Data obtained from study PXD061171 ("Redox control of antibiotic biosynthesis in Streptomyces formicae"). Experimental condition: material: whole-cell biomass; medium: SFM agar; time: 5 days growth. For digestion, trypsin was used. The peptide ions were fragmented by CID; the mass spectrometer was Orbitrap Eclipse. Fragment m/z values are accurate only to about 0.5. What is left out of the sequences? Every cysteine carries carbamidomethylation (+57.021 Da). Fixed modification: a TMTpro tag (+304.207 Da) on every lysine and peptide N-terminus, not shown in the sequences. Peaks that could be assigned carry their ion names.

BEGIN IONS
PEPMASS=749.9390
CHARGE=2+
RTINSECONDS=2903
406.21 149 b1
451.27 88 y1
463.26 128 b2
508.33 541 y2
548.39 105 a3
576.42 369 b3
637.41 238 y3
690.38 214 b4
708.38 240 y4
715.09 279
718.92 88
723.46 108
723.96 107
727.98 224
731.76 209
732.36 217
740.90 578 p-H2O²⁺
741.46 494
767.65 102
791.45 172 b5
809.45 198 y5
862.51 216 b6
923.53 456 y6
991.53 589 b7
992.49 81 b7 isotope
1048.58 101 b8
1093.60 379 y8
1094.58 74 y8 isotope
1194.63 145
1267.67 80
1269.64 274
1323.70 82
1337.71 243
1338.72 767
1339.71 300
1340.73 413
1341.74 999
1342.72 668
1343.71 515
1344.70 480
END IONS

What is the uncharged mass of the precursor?
The m/z less the proton mass (1.00728), all multiplied by 2, is 1497.863 Da.

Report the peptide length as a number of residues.
9 amino acid residues.

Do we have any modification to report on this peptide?
Negative.

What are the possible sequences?
1. TGINTAEGK [very strong, 99%]